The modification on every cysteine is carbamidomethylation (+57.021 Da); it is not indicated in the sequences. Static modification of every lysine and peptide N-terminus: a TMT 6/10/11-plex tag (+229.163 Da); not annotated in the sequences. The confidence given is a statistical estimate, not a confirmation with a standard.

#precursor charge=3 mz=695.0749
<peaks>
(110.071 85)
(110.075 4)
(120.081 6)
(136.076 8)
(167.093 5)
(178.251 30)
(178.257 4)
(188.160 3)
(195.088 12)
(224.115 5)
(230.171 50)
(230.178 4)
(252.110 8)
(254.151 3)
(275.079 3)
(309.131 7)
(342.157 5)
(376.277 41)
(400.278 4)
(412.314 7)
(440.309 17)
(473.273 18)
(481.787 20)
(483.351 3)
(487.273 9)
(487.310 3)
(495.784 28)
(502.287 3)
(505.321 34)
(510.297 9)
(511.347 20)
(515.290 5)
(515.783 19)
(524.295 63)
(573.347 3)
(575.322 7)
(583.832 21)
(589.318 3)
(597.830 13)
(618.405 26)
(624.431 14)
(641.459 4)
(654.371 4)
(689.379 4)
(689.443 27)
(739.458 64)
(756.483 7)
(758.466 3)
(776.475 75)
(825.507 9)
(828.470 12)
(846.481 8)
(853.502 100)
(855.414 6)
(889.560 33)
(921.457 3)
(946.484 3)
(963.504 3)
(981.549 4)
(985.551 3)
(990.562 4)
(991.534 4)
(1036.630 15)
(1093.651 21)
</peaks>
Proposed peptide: PIALDNHGFISALEK
Confidence: very high, 99%
Modifications: only the fixed ones
Elemental formula: C90[13C]8H157N21[15N]2O26
Calculated mass: 2082.1879 Da
Precursor error: +7.2 ppm
Share of listed intensity explained: 81%
From protein: histidine kinase (Dhaf_2790, B8FX95)
Location: 252-266
Taxon: Desulfitobacterium hafniense
Order not shown by the fragments: P1-I2
Annotated peaks:
immonium H 110.07
immonium F 120.08
internal HG-CO 167.09
internal HG 195.09
internal NH-CO 224.12
cleaved tag 230.17
internal NH 252.11
internal NHG 309.13
internal HGF 342.16
y1 376.28
a2 412.31
b2 440.31
a3 483.35
b7-NH3++ 487.27
y2-H2O 487.31
b7++ 495.78
y2 505.32
b3 511.35
b8-H2O++ 515.29
b8-NH3++ 515.78
b8++ 524.30
b9-NH3++ 589.32
b9++ 597.83
y3 618.41
b4 624.43
b10++ 654.37
b11-NH3++ 689.38
y4 689.44
b5 739.46
y5-H2O 758.47
y5 776.48
a6 825.51
b6 853.50
y6 889.56
b7 990.56
y7 1036.63
y8 1093.65

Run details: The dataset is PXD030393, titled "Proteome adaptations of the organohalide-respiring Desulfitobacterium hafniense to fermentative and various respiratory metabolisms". The sample originates from Desulfitobacterium hafniense DCB-2. Sample conditions: strain: DCB-2; material: cells; extract: OFF-Gel peptide fraction; fraction: 05. The digesting enzyme was trypsin. Fragmentation by HCD; spectra measured on Orbitrap Fusion Lumos.